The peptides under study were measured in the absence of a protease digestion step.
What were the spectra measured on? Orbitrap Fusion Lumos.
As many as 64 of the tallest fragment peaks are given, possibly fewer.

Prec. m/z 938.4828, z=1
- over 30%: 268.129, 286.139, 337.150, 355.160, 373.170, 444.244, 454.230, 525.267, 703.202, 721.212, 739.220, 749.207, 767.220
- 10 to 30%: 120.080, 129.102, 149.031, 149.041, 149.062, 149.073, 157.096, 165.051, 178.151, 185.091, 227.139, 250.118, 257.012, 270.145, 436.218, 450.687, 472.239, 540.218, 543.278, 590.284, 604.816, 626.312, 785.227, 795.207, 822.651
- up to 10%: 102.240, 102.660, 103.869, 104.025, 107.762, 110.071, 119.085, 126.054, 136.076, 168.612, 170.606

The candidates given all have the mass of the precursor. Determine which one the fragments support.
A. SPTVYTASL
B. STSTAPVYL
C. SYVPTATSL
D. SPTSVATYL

Selected: D, SPTSVATYL.

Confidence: 0.98
Identified fragments: 136.076 is imm. Y; 157.096 is a2; 185.091 is b2; 286.139 is b3; 355.160 is b4-H2O; 373.170 is b4; 444.244 is a5; 454.230 is b5-H2O; 472.239 is b5; 525.267 is b6-H2O; 543.278 is b6; 626.312 is b7-H2O